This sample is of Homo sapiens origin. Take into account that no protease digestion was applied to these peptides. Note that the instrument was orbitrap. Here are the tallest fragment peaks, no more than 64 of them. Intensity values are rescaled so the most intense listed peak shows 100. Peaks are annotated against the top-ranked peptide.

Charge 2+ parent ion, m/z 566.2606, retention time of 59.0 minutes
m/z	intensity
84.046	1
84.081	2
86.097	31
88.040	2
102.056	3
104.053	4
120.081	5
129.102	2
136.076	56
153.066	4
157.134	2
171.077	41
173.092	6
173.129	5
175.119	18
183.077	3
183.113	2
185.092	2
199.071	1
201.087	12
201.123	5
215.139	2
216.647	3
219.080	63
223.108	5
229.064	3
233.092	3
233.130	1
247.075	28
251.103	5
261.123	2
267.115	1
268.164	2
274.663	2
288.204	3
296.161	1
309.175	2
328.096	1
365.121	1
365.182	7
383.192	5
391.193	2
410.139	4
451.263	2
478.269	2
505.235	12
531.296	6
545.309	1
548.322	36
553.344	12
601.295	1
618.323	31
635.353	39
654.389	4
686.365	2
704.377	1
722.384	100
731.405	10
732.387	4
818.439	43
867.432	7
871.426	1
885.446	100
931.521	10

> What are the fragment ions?
175.119 → y1 +R
288.204 → y2 +L
451.263 → y3 +Y
548.322 → y4 +P
274.663 → y4²⁺
635.353 → y5 +S
722.384 → y6 +S
885.446 → y7 +Y
247.075 → b2 +DM
410.139 → b3 +Y
531.296 → y4-NH3
618.323 → y5-NH3
309.175 → y5-H2O²⁺
704.377 → y6-H2O
867.432 → y7-H2O
229.064 → b2-H2O
88.040 → a1
219.080 → a2
185.092 → int(SP)
223.108 → int(YS-CO)
233.092 → int(YS-H2O)
233.130 → int(PY-CO)
251.103 → int(YS)
261.123 → int(PY)
86.097 → immonium L/I
104.053 → immonium M
136.076 → immonium Y

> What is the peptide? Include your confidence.
1. DMYSSPYLR 99%

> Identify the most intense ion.
mz=885.446; ion=y7; description=the last 7 residues (YSSPYLR), charge 1+